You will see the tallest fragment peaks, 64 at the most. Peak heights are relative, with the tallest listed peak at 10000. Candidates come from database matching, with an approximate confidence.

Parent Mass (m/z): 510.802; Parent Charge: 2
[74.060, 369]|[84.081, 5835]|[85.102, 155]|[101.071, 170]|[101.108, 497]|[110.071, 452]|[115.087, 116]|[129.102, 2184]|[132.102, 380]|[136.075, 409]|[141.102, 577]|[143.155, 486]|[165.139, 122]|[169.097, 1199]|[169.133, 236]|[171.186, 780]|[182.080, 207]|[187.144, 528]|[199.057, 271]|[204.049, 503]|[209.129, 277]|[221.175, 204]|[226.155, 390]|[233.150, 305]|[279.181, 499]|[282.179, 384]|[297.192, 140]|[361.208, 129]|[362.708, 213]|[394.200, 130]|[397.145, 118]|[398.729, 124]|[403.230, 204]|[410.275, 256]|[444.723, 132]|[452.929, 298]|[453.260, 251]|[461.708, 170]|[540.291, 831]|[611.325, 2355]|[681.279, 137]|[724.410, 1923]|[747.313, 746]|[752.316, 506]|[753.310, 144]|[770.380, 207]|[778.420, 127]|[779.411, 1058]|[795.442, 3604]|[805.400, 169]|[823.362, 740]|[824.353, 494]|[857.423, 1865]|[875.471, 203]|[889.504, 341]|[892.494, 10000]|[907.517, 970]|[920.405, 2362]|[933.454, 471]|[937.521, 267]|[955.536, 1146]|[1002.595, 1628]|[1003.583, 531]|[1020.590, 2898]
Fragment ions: [(84.081, "immonium K-NH3"), (101.108, "a_1"), (110.071, "immonium H"), (132.102, "y_1"), (141.102, "internal-PA-CO"), (169.097, "internal-PA"), (209.129, "b_2-NH3"), (226.155, "b_2"), (279.181, "b_3-H2O"), (282.179, "internal-PAI"), (297.192, "b_3"), (362.708, "y_6++"), (403.230, "y_3"), (410.275, "b_4"), (540.291, "y_4"), (611.325, "y_5"), (724.410, "y_6"), (778.420, "y_7-NH3"), (795.442, "y_7"), (875.471, "y_8-NH3"), (889.504, "b_8"), (892.494, "y_8"), (1020.590, "precursor")]
Best candidate: KPAIAHRDL 85%; or KPAIAHRDI 15%
Elemental formula: C45H77N15O12 | Share of listed intensity explained: 61% | Bond coverage: 7 of 8 | Neutral mass: 1019.589 Da

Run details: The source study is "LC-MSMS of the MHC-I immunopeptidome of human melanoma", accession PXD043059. The sample was prepared from Homo sapiens. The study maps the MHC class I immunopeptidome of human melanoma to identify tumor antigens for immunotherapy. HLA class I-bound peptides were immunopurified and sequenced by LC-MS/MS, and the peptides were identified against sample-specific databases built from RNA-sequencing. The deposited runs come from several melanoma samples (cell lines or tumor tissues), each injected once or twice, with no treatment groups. The sample: extract: MHC class I immunoprecipitated peptides. No enzymatic digestion preceded the measurement of these peptides. For these measurements the instrument was orbitrap.